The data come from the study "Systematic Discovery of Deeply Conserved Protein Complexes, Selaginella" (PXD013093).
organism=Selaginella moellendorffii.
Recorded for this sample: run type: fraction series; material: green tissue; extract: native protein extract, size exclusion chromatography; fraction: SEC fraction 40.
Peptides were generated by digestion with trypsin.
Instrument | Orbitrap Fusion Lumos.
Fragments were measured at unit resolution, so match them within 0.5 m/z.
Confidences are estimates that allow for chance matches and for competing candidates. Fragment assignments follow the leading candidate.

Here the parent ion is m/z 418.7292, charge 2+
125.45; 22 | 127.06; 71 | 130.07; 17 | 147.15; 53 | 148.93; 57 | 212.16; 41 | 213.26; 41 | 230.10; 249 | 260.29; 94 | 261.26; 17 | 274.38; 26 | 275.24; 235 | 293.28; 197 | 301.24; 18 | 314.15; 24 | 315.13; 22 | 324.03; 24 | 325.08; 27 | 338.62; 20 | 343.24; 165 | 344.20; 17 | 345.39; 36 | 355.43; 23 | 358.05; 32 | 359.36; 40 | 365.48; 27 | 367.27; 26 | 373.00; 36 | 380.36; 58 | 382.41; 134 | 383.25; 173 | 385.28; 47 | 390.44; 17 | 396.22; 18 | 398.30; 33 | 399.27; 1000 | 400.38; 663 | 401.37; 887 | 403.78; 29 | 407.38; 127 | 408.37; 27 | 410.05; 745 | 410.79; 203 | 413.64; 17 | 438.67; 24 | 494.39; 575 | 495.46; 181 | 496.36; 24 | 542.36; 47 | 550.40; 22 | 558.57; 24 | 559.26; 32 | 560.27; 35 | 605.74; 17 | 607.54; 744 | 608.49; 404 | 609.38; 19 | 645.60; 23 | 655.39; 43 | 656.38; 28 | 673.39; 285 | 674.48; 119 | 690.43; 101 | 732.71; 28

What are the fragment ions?
mz,ion
147.15,y1 +K
260.29,y2 +L
407.38,y3 +F
494.39,y4 +S
607.54,y5 +L
230.10,b2 +DN
343.24,b3 +L
690.43,b6 +SFL
212.16,b2-H2O
213.26,b2-NH3
559.26,b5-H2O
560.27,b5-NH3
673.39,b6-NH3
410.05,p-H2O²⁺
408.37,y3 13C
495.46,y4 13C
674.48,b6-NH3 13C

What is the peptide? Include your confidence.
DNLSFLK
Reliability: confident, 98%

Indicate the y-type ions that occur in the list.
y1, y2, y3, y4 and y5.